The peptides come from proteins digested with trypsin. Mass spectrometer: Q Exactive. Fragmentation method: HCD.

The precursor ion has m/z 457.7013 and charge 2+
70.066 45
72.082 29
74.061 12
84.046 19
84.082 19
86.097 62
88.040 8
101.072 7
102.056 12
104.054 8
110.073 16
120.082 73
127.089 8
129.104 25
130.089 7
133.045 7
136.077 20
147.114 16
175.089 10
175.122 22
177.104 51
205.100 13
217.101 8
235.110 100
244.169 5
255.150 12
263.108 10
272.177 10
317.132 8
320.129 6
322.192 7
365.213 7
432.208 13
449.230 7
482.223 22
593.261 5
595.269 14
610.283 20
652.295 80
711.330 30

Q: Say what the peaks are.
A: y1 (175.122), y2 (272.177), y3 (432.208), y4 (595.269), y5 (652.295), b2 (263.108), b3 (320.129), y2-NH3 (255.150), a1 (88.040), a2 (235.110), FG-CO internal (177.104), FG internal (205.100), imm. P (70.066), imm. F (120.082), imm. C(cam) (133.045), imm. Y (136.077)

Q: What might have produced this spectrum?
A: DFGYC(cam)PR
Confidence: very strong

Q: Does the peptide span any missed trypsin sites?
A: The peptide contains none.

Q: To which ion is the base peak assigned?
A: The signal at m/z 235.110 corresponds to a2, namely the first 2 residues (DF), charge 1+, minus CO.